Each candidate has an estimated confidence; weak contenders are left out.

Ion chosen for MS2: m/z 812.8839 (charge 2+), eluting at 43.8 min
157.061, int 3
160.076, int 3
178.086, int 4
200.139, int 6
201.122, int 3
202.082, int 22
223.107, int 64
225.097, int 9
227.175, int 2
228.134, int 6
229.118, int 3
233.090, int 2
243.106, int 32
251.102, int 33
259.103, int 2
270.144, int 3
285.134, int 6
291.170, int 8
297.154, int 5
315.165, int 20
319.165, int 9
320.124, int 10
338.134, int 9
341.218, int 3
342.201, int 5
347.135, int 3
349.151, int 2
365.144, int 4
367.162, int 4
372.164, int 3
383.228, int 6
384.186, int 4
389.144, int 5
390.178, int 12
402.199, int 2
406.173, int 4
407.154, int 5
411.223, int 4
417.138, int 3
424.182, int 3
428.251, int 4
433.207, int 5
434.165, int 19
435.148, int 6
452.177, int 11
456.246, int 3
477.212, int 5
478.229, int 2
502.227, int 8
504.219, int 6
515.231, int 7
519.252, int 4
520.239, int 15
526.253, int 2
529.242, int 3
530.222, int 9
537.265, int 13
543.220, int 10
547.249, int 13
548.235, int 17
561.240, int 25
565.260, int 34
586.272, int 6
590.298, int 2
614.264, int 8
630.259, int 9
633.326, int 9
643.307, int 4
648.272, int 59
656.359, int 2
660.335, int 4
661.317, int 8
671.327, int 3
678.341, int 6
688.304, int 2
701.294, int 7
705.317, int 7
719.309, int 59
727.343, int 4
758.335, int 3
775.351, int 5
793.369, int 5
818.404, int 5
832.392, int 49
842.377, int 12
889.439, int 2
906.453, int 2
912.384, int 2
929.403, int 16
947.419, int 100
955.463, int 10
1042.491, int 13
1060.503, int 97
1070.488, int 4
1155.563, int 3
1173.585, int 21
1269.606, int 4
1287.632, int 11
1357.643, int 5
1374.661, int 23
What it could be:
#1 SYSNLLDLASGNFHS (prob. 99%)
Mods: none
Monoisotopic mass: 1623.7529 Da
Mass error: +0.2 ppm
Share of listed intensity explained: 80%
Bond coverage: 12 of 14
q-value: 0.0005
Specificity: one end was not made by the enzyme
Fragment assignments:
| m/z | ion |
|---|---|
| 200.139 | internal NL-28 |
| 201.122 | internal LD-28 |
| 202.082 | internal SN |
| 223.107 | a2 |
| 225.097 | y2-18 |
| 227.175 | internal LL |
| 228.134 | internal NL |
| 229.118 | internal LD |
| 233.090 | b2-18 |
| 243.106 | y2 |
| 251.102 | b2 |
| 259.103 | internal SGN |
| 285.134 | internal FH |
| 297.154 | internal SNL-18 |
| 315.165 | internal SNL |
| 320.124 | b3-18 |
| 338.134 | b3 |
| 341.218 | internal NLL |
| 342.201 | internal LLD |
| 347.135 | internal YSN-18 |
| 365.144 | internal YSN |
| 372.164 | y3-18 |
| 390.178 | y3 |
| 406.173 | internal SGNF |
| 424.182 | a4 |
| 428.251 | internal SNLL |
| 434.165 | b4-18 |
| 435.148 | b4-17 |
| 452.177 | b4 |
| 456.246 | internal NLLD |
| 478.229 | internal YSNL |
| 504.219 | y4 |
| 537.265 | a5 |
| 547.249 | b5-18 |
| 548.235 | b5-17 |
| 561.240 | y5 |
| 565.260 | b5 |
| 630.259 | y6-18 |
| 648.272 | y6 |
| 660.335 | b6-18 |
| 661.317 | b6-17 |
| 678.341 | b6 |
| 701.294 | y7-18 |
| 719.309 | y7 |
| 793.369 | b7 |
| 832.392 | y8 |
| 906.453 | b8 |
| 929.403 | y9-18 |
| 947.419 | y9 |
| 1042.491 | y10-18 |
| 1060.503 | y10 |
| 1173.585 | y11 |
| 1287.632 | y12 |
| 1357.643 | y13-17 |
| 1374.661 | y13 |

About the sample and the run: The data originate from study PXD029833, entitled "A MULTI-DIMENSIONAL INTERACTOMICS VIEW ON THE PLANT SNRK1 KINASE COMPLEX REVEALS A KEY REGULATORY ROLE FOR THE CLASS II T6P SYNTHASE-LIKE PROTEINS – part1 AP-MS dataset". organism=Arabidopsis thaliana. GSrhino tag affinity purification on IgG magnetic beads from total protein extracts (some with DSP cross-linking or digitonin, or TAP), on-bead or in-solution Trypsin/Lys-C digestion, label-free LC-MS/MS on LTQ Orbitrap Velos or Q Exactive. The protein sample was treated with trypsin for digestion.